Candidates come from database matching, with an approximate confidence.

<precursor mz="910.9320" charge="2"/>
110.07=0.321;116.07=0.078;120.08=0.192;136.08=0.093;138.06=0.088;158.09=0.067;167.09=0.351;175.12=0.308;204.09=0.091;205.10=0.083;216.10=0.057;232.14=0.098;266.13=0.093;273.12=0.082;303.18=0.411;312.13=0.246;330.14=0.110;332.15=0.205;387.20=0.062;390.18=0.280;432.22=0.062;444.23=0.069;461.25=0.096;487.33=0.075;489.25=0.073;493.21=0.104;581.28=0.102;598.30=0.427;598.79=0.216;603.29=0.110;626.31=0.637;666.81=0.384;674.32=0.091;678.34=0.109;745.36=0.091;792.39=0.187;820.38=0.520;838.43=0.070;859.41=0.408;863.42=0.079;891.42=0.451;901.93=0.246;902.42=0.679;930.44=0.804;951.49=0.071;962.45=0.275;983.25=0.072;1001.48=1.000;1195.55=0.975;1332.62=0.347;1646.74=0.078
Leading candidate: FGQGVHH[Carbamidomethyl]AAGQAGNEAGR - good, 90%
Mods: carbamidomethylation on H7
Elemental formula: C75H113N29O25
Error: +1.8 ppm
Species: Homo sapiens
Measured neutral mass: 1819.849 Da
Stretches of unproven order: F1-G2, Q3-G4, G10-Q11, G13-N14
Fragment ions: 175.12 y(1) | 232.14 y(2) | 303.18 y(3) | 432.22 y(4) | 603.29 y(6) | 674.32 y(7) | 859.41 y(9) | 930.44 y(10) | 1001.48 y(11) | 1195.55 y(12) | 1332.62 y(13) | 666.81 y(13) 2+ | 205.10 b(2) | 390.18 b(4) | 489.25 b(5) | 626.31 b(6) | 820.38 b(7) | 891.42 b(8) | 962.45 b(9) | 1646.74 b(17) | 158.09 y(1)-NH3 | 461.25 a(5) | 792.39 a(7) | 863.42 a(8) | 901.93 parent-H2O 2+ | 902.42 parent-NH3 2+ | 266.13 internal-H[Carbamidomethyl]A | 332.15 internal-HH[Carbamidomethyl] | 110.07 Imm-H | 120.08 Imm-F

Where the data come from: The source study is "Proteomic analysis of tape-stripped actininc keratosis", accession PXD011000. Sample origin: Homo sapiens. Sample conditions: material: skin stratum corneum (tape strip); clinical group: actinic keratosis lesion. The digestion used trypsin. Instrument: Q Exactive (fragmentation by HCD).